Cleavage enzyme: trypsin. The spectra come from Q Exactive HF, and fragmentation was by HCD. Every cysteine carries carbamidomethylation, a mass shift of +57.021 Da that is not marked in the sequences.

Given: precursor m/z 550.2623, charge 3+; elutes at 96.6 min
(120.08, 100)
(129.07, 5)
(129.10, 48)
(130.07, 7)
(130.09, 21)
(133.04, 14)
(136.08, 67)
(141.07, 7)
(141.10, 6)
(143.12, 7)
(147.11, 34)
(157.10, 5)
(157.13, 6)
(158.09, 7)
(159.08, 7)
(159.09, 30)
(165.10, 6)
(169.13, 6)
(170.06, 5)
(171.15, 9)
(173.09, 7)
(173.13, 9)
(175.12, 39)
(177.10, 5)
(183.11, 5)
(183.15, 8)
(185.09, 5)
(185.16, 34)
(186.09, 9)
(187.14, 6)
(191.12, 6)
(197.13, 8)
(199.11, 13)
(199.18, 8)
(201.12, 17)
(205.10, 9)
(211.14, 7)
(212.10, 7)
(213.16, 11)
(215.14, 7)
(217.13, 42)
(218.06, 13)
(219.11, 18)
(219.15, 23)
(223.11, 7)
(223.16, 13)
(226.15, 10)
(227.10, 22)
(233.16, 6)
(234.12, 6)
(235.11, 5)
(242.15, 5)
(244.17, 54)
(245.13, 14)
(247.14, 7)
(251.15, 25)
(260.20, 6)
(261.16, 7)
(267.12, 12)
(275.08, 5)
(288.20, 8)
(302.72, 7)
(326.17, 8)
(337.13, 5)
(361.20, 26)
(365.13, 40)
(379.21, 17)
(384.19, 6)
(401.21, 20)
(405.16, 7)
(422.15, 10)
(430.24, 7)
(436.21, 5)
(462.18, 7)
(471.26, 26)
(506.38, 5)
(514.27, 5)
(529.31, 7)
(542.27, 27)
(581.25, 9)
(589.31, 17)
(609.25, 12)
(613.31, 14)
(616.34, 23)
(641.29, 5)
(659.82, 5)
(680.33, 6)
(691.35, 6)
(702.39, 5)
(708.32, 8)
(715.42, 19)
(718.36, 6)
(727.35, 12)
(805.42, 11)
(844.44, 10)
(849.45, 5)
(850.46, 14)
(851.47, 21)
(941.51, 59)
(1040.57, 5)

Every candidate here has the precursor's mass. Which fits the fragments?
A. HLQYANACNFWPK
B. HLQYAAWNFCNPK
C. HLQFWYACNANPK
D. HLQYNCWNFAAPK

HLQYANACNFWPK (A).

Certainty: high, 99%
Labelled peaks:
Imm-F	120.08
Imm-Y	136.08
y2	244.17
y1-H2O	129.10
y1	147.11
Imm-W	159.09
b4	542.27
b3-H2O	361.20
b2	251.15
y1-NH3	130.09
b3	379.21
Imm-C(cam)	133.04
b5	613.31
a2	223.16
b6	727.35
int(CNF)	422.15
y2-H2O	226.15
y5	691.35
a4	514.27